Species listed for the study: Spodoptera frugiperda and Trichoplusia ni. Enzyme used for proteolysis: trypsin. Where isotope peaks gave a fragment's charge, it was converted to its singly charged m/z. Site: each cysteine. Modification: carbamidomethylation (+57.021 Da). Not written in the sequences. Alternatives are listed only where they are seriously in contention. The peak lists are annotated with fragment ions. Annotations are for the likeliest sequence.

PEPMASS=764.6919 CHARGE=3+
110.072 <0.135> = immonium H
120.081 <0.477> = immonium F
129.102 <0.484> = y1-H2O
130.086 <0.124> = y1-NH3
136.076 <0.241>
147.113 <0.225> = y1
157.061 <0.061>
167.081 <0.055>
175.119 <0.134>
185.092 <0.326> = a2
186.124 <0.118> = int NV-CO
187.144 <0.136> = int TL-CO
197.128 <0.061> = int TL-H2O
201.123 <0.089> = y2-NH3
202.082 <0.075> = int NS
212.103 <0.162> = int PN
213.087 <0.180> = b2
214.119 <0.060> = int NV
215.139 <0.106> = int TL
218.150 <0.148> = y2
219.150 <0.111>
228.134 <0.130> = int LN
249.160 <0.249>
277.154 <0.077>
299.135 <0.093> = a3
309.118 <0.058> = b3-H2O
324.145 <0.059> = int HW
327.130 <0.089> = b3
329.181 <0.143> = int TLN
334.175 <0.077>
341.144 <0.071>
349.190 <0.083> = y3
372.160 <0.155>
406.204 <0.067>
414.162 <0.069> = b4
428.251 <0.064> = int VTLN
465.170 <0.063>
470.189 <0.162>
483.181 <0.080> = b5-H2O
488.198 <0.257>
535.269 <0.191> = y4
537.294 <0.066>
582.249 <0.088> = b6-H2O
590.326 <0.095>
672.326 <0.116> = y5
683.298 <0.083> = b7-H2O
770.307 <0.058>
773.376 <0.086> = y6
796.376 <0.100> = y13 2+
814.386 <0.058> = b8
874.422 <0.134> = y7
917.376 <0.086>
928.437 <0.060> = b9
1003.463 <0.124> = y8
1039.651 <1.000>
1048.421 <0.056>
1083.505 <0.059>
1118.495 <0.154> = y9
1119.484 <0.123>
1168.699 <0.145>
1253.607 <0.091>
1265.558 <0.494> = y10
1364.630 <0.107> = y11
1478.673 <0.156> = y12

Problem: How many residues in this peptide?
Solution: Number of residues: 20.

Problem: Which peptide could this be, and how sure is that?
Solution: DPNSSVTLNVFDETTHWMAK (99%)

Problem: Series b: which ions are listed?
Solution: b2, b3, b4, b8 and b9.

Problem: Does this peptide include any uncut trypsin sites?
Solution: Zero.

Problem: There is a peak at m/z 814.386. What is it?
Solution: The peak at m/z 814.386 is assigned to b8, which represents the first 8 residues (DPNSSVTL), charge 1+.